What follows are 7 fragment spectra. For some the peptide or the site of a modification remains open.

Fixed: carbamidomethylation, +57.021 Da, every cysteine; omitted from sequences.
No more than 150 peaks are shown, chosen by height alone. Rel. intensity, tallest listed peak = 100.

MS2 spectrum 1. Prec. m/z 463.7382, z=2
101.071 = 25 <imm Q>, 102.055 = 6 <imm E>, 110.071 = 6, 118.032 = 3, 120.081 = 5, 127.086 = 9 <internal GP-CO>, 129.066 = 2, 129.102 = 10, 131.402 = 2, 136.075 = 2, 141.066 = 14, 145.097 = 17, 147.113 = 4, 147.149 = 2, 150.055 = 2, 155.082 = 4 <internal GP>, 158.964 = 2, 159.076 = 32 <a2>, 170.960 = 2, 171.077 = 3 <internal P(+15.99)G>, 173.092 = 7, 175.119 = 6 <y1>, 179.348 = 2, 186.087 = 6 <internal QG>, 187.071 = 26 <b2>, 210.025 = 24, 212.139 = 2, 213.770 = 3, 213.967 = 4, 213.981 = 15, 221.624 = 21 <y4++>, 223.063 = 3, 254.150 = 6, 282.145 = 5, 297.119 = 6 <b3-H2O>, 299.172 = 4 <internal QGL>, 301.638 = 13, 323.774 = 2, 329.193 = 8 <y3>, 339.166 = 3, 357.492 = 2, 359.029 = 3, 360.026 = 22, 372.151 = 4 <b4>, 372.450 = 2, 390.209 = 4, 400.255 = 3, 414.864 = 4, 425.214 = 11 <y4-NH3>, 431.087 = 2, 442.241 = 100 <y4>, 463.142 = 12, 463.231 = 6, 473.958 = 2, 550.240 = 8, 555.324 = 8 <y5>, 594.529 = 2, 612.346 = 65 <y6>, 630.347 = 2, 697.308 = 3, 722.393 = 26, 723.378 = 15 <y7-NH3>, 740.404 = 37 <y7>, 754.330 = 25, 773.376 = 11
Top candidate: GEQGLP(+15.99)GPR (prob. 0.75); else other (prob. 0.25)

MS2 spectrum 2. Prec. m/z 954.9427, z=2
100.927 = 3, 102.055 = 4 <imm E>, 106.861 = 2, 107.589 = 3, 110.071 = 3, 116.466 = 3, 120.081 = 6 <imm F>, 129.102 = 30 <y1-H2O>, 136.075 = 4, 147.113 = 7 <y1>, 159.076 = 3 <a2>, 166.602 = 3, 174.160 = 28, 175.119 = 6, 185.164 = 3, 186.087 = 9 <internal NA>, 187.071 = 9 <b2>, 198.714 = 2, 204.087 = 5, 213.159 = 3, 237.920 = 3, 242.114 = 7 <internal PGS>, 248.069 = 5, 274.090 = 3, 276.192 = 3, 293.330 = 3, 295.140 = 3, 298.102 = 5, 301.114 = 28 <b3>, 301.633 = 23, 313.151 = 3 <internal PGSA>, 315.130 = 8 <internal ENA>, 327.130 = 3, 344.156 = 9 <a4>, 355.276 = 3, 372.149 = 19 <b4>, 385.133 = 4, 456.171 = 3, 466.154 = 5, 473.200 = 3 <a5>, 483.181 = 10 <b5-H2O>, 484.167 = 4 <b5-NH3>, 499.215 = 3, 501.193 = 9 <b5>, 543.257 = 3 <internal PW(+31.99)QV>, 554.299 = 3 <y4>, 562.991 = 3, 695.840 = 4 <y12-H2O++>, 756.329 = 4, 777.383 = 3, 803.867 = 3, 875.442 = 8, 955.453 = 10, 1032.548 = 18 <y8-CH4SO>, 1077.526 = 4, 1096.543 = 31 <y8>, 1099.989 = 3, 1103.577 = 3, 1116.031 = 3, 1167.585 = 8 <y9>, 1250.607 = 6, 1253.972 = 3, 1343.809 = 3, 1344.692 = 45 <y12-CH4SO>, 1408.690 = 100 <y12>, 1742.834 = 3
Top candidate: GENAEPGSAPW(+31.99)QVM(+15.99)LFK (prob. 0.85); else other (prob. 0.15)
Calculated monoisotopic mass: 1907.8724 Da | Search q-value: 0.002

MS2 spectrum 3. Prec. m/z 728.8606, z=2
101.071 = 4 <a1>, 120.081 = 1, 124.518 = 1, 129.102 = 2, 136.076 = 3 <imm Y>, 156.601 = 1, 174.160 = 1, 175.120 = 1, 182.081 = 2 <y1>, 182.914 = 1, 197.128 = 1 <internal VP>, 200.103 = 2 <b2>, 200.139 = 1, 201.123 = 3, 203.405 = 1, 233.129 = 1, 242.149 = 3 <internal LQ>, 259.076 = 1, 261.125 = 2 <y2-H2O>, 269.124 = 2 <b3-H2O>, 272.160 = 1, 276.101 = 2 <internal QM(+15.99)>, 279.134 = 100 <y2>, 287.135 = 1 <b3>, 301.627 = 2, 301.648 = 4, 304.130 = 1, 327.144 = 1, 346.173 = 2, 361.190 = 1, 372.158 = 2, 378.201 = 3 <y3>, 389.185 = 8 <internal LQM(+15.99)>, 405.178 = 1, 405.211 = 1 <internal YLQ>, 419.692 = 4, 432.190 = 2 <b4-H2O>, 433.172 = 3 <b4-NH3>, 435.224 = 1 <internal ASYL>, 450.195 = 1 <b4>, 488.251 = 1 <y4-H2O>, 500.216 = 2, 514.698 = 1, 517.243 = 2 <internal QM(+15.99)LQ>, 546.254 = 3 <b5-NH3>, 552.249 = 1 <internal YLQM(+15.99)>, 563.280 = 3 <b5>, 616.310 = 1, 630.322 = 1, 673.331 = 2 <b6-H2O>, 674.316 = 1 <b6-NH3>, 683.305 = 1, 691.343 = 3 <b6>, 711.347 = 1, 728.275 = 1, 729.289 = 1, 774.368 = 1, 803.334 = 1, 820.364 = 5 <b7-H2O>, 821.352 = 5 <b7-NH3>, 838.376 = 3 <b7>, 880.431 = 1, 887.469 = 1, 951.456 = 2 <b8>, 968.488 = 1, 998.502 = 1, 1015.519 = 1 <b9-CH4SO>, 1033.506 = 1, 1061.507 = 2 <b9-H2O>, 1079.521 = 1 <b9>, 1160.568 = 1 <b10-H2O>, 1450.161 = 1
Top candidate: QASYLQM(+15.99)LQVPY (prob. 0.99)
Calculated monoisotopic mass: 1455.7068 Da | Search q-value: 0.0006 | Protein match: coagulation factor Xa (f10.L, Q6PAG2)

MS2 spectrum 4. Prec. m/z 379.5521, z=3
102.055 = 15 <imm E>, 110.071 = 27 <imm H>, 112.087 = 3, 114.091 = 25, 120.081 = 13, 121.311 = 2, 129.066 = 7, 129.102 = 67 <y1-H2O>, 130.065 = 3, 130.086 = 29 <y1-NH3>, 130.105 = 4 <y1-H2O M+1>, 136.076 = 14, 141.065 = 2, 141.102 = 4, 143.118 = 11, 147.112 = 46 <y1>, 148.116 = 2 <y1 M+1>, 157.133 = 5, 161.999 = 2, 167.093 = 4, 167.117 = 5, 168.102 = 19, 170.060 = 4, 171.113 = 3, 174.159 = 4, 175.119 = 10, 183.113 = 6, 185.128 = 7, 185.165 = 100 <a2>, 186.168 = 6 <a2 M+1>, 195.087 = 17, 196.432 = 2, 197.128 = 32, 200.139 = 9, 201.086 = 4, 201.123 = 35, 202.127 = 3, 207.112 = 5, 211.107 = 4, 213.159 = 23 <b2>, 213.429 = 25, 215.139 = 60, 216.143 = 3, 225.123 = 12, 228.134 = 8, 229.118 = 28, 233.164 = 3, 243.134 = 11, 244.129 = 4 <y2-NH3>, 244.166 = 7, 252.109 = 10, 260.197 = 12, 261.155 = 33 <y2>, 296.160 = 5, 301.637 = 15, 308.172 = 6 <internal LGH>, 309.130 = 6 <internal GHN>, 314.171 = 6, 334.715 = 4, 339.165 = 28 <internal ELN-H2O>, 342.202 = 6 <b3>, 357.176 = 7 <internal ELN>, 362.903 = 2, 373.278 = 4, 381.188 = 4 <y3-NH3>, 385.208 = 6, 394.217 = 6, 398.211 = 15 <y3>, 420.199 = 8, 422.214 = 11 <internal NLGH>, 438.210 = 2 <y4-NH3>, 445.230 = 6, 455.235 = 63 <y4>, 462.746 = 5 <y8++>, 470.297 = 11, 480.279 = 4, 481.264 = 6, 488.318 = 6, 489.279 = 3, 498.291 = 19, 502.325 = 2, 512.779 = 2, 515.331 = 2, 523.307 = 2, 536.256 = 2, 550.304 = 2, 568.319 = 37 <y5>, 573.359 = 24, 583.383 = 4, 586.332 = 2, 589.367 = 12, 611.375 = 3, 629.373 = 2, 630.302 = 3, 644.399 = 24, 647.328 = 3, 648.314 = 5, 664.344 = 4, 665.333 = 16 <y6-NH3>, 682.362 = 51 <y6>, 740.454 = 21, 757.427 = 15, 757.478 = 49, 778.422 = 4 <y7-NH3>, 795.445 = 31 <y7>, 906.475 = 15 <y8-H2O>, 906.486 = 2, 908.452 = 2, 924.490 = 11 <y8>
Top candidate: LVELNLGHNK (prob. 0.99)
Calculated monoisotopic mass: 1135.6350 Da | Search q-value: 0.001

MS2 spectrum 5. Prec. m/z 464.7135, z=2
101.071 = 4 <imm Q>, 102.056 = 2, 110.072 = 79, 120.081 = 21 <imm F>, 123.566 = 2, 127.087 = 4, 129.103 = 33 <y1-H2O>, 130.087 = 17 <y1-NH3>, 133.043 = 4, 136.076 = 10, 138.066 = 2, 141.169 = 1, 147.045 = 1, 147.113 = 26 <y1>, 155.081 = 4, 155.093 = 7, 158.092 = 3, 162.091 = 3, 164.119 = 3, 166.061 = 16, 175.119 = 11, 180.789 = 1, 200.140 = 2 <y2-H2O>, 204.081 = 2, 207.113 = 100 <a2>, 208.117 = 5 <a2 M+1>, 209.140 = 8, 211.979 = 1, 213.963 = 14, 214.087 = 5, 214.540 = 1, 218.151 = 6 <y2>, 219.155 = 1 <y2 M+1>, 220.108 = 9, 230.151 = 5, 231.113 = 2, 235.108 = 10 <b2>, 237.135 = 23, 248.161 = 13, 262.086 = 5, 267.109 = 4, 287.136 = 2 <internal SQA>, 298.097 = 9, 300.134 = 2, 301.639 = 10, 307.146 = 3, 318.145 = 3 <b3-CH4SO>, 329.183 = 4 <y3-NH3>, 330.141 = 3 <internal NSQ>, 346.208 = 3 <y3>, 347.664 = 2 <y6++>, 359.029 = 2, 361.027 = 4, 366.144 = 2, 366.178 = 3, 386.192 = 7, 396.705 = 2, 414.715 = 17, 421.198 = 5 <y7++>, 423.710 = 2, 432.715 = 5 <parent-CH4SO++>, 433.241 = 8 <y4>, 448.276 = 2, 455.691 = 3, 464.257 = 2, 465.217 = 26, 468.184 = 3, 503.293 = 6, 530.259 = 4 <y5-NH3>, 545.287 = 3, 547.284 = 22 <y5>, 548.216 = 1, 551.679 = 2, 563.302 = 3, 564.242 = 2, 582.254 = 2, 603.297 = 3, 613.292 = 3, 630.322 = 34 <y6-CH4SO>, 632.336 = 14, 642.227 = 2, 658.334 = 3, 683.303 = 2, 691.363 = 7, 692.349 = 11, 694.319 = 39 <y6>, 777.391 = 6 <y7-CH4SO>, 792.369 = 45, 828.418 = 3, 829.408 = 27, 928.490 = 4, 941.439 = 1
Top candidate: SFM(+15.99)NSQAK (prob. 0.99)
Calculated monoisotopic mass: 927.4120 Da | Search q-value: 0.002

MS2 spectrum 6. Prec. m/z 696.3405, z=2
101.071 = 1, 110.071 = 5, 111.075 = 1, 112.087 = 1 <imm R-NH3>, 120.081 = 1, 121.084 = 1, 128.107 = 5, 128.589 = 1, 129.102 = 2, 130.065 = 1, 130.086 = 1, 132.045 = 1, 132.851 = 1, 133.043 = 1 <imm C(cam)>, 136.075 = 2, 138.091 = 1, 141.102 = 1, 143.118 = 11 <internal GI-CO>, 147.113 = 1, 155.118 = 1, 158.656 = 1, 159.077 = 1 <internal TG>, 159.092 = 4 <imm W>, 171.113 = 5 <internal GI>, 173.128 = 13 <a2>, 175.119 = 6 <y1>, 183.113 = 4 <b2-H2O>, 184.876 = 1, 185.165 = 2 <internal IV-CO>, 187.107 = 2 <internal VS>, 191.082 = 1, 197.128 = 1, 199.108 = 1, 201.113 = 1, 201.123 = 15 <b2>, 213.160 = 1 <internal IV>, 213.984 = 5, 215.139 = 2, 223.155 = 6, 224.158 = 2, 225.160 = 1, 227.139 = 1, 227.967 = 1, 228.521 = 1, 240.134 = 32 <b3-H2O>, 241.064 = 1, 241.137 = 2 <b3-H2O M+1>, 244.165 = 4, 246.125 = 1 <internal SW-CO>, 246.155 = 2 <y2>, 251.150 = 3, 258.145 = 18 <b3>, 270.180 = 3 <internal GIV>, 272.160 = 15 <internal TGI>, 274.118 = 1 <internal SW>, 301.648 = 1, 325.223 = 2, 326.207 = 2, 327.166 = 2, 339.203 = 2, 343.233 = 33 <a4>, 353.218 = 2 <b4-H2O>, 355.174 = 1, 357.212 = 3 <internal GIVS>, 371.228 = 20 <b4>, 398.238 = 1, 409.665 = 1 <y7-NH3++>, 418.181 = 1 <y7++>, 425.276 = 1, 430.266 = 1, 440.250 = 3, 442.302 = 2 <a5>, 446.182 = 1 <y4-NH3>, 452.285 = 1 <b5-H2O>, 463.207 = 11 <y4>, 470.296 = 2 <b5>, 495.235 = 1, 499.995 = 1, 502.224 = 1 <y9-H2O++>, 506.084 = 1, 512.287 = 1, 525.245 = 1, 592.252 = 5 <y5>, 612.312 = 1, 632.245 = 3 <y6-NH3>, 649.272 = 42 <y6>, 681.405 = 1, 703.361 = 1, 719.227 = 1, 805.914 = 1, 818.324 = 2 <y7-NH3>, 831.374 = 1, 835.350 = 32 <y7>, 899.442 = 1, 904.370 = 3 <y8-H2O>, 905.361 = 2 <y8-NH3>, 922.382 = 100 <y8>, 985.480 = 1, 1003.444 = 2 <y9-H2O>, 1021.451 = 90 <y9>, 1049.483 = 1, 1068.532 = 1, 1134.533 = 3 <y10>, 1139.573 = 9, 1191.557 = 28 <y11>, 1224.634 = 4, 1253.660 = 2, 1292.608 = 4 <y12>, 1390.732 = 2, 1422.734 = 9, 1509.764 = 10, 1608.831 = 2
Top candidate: VTGIVSWGEGCAR (prob. 0.99)
Calculated monoisotopic mass: 1390.6663 Da | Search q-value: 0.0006 | Protein match: coagulation factor Xa (f10.L, Q6PAG2)

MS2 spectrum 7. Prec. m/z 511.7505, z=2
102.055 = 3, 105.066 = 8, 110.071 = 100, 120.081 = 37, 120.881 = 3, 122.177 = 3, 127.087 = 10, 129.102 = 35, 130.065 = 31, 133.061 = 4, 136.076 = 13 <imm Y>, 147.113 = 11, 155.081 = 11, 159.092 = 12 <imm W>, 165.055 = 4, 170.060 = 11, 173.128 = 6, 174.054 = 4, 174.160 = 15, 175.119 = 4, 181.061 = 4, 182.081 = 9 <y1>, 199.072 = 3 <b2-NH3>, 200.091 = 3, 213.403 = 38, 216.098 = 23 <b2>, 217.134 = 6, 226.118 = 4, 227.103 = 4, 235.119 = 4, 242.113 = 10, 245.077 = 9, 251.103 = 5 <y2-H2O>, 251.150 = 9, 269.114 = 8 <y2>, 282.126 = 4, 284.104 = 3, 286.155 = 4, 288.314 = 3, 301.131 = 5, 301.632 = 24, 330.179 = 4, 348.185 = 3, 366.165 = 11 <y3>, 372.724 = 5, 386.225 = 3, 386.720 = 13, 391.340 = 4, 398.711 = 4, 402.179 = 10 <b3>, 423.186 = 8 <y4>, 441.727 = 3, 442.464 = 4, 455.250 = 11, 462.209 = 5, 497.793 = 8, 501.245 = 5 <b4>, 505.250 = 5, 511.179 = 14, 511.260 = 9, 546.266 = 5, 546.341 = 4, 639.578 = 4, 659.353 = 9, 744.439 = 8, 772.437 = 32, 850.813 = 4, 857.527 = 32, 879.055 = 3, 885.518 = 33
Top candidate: SQWVVGPSY (prob. 0.90)
Calculated monoisotopic mass: 1021.4869 Da | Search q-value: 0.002

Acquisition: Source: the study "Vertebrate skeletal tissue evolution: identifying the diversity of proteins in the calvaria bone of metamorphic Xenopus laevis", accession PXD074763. The biological material was derived from Xenopus laevis. Proteins were subjected to digestion with trypsin. What were the spectra measured on? Q Exactive HF-X. The software merged each recognised isotope cluster into one peak at charge 1.